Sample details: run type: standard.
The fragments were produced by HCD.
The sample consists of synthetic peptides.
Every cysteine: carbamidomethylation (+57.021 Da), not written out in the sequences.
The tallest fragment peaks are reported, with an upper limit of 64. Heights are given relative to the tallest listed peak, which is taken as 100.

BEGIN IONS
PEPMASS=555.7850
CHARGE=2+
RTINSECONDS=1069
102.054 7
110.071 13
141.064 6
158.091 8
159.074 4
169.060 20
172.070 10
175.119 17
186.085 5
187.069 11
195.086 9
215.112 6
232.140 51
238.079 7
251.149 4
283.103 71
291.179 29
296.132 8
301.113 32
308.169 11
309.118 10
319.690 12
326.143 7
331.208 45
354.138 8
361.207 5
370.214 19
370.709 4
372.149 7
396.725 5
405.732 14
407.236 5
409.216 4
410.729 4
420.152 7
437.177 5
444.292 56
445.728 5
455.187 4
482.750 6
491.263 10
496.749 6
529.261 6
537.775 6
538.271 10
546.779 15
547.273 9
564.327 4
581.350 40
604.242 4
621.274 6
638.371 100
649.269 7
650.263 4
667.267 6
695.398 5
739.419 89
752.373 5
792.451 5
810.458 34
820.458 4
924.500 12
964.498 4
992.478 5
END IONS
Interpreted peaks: y1 +R = 175.119 | y2 +G = 232.140 | y3 +V = 331.208 | y4 +L = 444.292 | y5 +H = 581.350 | y5++ = 291.179 | y6 +G = 638.371 | y6++ = 319.690 | y7 +T = 739.419 | y7++ = 370.214 | y8 +A = 810.458 | y8++ = 405.732 | y9 +N = 924.500 | y10++ +G = 491.263 | b2 +EG = 187.069 | b3 +N = 301.113 | b4 +A = 372.149 | y1-NH3 = 158.091 | y2-NH3 = 215.112 | y5-NH3 = 564.327 | y7-H2O++ = 361.207 | y8-H2O = 792.451 | y8-H2O++ = 396.725 | y10-NH3 = 964.498 | y10-NH3++ = 482.750 | b2-H2O = 169.060 | b3-H2O = 283.103 | b4-H2O = 354.138 | b5-H2O = 455.187 | b7-H2O = 649.269 | a1 = 102.054 | a2 = 159.074 | prec-H2O++ = 546.779 | prec-NH3++ = 547.273 | int GN = 172.070 | int NA = 186.085 | int GH = 195.086 | int HL = 251.149 | int TGH = 296.132 | int GHL = 308.169 | int TGHL = 409.216 | immonium H = 110.071
ID: EGNATGHLVGR, 0.99
Calculated monoisotopic mass: 1109.5578 Da | Matched intensity: 87% | Bonds covered: 10 of 10 | Neutral mass: 1109.555 Da